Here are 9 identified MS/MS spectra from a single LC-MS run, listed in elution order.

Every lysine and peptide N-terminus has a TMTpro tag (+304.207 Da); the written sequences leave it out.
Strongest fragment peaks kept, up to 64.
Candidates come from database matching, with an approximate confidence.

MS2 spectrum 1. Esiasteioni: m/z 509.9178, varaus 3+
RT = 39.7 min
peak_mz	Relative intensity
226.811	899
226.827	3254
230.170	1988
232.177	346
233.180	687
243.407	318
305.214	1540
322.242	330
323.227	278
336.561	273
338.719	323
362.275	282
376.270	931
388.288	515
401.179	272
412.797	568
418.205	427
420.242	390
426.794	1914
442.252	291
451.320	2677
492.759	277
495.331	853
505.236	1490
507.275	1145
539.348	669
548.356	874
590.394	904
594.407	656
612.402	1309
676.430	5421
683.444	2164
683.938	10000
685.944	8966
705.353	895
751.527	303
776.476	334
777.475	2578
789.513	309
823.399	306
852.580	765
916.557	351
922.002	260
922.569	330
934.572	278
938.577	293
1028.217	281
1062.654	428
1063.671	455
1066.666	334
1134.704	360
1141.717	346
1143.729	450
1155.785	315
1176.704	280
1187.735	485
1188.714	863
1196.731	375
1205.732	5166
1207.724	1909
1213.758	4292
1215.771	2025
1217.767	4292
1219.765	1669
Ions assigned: tag ion (305.214), y5+ (505.236), b2+ (507.275), y7+ (705.353), y4+ (418.205), b1+ (420.242), b5+ (823.399), y4-NH3+ (401.179)
Peptide call: DSMGQSLSGGER (0.90)

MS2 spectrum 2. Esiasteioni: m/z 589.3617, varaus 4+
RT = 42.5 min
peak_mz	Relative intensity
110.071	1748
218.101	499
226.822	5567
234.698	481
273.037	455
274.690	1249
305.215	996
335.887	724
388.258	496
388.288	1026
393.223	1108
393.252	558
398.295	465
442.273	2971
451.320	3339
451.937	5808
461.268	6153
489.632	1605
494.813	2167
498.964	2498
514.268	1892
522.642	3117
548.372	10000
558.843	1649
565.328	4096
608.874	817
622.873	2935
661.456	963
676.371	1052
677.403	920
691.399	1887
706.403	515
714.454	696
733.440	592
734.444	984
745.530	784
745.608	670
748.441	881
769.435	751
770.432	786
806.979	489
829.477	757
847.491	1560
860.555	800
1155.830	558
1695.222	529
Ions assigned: y2+ (548.372), b6+++ (461.268), b9+++ (565.328), y1+ (451.320), b8+++ (522.642), b5++ (622.873), b7+++ (498.964), b3++ (494.813), b6++ (691.399), imm(H) (110.071), b4++ (558.843), b9++ (847.491), y2++ (274.690), tag ion (305.215), y3+ (661.456), y5+ (860.555)
Peptide call: NKHQQHLAQLPK (0.99)

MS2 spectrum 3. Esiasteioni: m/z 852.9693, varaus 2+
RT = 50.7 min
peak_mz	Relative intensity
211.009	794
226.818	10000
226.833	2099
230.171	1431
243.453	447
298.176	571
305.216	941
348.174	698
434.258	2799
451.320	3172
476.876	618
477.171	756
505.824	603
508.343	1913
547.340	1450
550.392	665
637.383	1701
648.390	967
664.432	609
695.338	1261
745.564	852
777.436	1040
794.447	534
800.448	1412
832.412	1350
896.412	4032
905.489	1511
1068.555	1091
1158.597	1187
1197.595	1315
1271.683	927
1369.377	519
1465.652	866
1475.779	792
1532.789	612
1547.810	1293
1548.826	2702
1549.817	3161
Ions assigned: y1+ (451.320), b1+ (434.258), y2+ (508.343), y3+ (637.383), b5+ (905.489), b2+ (547.340), y4+ (800.448), b7+ (1197.595), y7+ (1158.597), b6+ (1068.555), b4+ (777.436), b3+ (648.390), tag ion (305.216), y8+ (1271.683)
Peptide call: EITEQYEGK (0.99)

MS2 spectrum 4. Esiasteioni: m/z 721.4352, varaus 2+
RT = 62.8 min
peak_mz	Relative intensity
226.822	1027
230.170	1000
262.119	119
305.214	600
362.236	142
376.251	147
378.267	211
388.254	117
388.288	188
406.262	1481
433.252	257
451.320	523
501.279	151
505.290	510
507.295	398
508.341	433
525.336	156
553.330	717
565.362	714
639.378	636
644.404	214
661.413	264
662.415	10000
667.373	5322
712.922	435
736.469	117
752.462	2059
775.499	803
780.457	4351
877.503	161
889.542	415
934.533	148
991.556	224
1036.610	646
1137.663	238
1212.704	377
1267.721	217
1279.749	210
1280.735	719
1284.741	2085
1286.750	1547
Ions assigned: y4+ (662.415), b3+ (667.373), b4+ (780.457), a4+ (752.462), b1+ (406.262), y5+ (775.499), b2+ (553.330), y3+ (565.362), y7+ (1036.610), a3+ (639.378), tag ion (305.214), y1+ (451.320), parent-NH3++ (712.922), y2+ (508.341), y6+ (889.542), b7+ (991.556), y4-H2O+ (644.404), a1+ (378.267), b5+ (877.503), a2+ (525.336), b6+ (934.533), internal FN (262.119), y5++ (388.254)
Peptide call: TFNIPGGK (0.99)

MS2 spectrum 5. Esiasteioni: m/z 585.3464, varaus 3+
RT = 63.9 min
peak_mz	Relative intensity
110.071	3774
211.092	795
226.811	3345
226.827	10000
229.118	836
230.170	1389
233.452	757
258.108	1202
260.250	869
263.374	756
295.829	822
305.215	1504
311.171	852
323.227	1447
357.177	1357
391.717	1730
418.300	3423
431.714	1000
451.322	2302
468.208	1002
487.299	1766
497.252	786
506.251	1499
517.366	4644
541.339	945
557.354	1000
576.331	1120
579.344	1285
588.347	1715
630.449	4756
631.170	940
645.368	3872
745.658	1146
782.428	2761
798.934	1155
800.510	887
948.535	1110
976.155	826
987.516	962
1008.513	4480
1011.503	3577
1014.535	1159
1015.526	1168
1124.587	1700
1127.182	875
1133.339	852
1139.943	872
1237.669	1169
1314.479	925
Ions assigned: b3+ (630.449), b2+ (517.366), y7+ (645.368), imm(H) (110.071), y11+ (1011.503), b1+ (418.300), y8+ (782.428), y5+ (487.299), y8++ (391.717), y6+ (588.347), y12+ (1124.587), tag ion (305.215), y11++ (506.251), parent-H2O+++ (579.344), y13+ (1237.669), y11-H2O++ (497.252)
Peptide call: LVIIGGDHGTAGAIR (0.99)

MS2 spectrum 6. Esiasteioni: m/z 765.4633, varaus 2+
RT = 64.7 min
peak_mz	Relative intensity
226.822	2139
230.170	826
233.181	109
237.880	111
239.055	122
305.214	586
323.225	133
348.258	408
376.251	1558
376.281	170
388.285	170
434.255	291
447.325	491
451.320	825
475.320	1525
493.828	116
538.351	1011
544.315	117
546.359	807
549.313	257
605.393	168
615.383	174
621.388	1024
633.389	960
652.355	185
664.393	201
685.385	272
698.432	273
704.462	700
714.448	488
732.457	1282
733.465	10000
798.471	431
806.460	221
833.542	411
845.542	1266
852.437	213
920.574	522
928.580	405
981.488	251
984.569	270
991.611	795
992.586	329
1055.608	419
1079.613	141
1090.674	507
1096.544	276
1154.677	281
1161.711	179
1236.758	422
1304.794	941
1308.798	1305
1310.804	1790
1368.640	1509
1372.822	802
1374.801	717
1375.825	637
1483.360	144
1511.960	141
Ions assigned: parent-CH4SO++ (733.465), b1+ (376.251), b2+ (475.320), b5+ (732.457), b6+ (845.542), y3-CH4SO+ (621.388), y2+ (538.351), b4+ (633.389), y1+ (451.320), b3+ (546.359), y7-CH4SO+ (991.611), a5+ (704.462), tag ion (305.214), y6-CH4SO+ (920.574), y8-CH4SO+ (1090.674), a2+ (447.325), b5-H2O+ (714.448), y4+ (798.471), y7+ (1055.608), y5-CH4SO+ (833.542), a1+ (348.258), b7-CH4SO+ (928.580), y8+ (1154.677), y3+ (685.385), y6+ (984.569), b4-H2O+ (615.383), a4+ (605.393), b8+ (1079.613)
Peptide call: AVASVLM(+15.99)SK (0.99)

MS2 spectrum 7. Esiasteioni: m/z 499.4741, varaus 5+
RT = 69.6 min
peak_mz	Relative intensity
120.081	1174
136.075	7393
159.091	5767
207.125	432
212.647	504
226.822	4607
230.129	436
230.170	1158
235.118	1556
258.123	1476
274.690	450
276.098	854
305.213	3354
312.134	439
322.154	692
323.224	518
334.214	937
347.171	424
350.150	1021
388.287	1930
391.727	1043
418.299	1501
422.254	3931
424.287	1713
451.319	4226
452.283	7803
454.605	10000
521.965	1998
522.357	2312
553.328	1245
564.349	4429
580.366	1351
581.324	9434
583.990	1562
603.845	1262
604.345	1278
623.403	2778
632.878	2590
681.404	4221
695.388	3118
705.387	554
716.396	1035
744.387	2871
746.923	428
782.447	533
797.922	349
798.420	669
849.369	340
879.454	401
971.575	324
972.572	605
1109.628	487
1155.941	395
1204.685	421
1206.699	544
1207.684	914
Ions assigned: y6+++ (454.605), b2+ (581.324), b1+ (452.283), imm(Y) (136.075), imm(W) (159.091), y4++ (564.349), y1+ (451.319), y6++ (681.404), y5+++ (422.254), tag ion (305.213), y3+ (695.388), b3+ (744.387), y5++ (632.878), y8+++ (521.965), a1+ (424.287), y9+++ (583.990), internal PH (235.118), internal WA (258.123), y2+ (580.366), a2+ (553.328), imm(F) (120.081), a3+ (716.396), internal YW (350.150), internal YW-CO (322.154), y8++ (782.447), internal WA-CO (230.129), internal PH-CO (207.125), y7++ (746.923)
Peptide call: FEYWAMPHKDEK (0.99)

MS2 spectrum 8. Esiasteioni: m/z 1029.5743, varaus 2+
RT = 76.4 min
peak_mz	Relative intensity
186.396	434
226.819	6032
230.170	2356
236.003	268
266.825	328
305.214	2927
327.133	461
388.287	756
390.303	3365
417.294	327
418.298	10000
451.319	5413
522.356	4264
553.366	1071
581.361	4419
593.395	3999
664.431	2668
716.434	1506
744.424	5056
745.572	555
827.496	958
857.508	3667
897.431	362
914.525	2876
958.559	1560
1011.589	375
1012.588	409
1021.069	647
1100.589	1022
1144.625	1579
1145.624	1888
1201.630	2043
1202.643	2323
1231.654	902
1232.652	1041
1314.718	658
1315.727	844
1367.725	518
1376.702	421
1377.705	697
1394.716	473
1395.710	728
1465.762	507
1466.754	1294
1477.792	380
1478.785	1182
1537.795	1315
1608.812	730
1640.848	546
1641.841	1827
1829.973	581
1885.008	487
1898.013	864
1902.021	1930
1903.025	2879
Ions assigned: b1+ (418.298), y1+ (451.319), b3+ (744.424), b2+ (581.361), y2+ (522.356), y3+ (593.395), b4+ (857.508), a1+ (390.303), tag ion (305.214), y6+ (914.525), y4+ (664.431), y9+ isotope (1202.643), y9+ (1201.630), b7+ isotope (1145.624), b7+ (1144.625), b5+ (958.559), a3+ (716.434), a2+ (553.366), b8+ isotope (1232.652), y8+ (1100.589), y5+ (827.496), b8+ (1231.654), y10+ isotope (1315.727), b9+ isotope (1395.710), b9-H2O+ isotope (1377.705), y10+ (1314.718), parent-NH3++ (1021.069), y12+ (1640.848), b10+ (1465.762), b9+ (1394.716), internal YY (327.133), b9-H2O+ (1376.702), b6-H2O+ isotope (1012.588), y11+ (1477.792), b6-H2O+ (1011.589)
Peptide call: IYYITADSYAAAK (0.99)

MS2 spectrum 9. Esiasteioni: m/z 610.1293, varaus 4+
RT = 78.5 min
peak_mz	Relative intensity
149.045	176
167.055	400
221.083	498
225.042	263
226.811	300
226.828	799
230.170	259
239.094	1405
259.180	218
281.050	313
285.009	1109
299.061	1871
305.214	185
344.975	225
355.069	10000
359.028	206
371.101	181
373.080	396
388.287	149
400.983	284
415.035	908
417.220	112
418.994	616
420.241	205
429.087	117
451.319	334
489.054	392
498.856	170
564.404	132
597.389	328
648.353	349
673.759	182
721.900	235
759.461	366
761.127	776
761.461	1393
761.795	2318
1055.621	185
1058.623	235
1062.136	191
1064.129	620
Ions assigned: b3+ (648.353), y1+ (451.319), y10+++ (597.389), b1+ (420.241), tag ion (305.214), y3++ (498.856), y2+ (564.404)
Peptide call: DVEPIRQALDKLK (0.90)

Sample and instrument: Digestion: trypsin. Run on Orbitrap Fusion Lumos.